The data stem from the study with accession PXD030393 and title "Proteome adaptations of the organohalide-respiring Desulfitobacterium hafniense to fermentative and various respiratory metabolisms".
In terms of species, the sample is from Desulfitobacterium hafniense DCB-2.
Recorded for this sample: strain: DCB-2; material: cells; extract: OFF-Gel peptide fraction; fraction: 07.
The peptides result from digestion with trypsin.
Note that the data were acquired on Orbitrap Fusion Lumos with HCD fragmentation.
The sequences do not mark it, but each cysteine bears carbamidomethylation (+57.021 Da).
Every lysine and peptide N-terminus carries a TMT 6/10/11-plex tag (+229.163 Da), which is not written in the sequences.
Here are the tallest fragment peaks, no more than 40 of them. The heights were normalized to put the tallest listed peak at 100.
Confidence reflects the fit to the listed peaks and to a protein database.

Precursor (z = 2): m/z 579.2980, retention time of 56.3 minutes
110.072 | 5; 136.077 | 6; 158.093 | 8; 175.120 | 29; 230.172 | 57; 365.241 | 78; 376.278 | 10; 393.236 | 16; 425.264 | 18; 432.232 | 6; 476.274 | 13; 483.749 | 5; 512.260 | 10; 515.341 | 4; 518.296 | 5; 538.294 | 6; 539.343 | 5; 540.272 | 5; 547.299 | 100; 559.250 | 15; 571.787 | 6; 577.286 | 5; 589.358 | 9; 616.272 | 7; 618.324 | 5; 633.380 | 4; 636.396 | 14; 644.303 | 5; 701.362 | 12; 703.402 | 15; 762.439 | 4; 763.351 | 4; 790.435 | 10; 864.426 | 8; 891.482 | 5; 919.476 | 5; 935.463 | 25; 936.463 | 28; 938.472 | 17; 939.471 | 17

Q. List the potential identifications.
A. YM(+15.99)LNSER
P(correct): 98%

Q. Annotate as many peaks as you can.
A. 175.12 (y1), 618.32 (y5), 393.24 (b1), 540.27 (b2), 158.09 (y1-NH3), 701.36 (y6-CH4SO), 476.27 (b2-CH4SO), 589.36 (b3-CH4SO), 703.40 (b4-CH4SO), 790.44 (b5-CH4SO), 919.48 (b6-CH4SO), 365.24 (a1), 547.30 (prec-CH4SO(2+)), 136.08 (immonium Y), 230.17 (cleaved tag)

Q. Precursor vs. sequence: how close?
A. Calculation gives m/z 579.2948, hence an error of +5.6 ppm.

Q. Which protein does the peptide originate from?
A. Putative competence-damage inducible protein (cinA, B8G081), residues 408 to 414.

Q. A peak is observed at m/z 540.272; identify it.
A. m/z 540.272 = b2; the first 2 residues (YM), charge 1+.

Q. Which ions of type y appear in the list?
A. y1 and y5.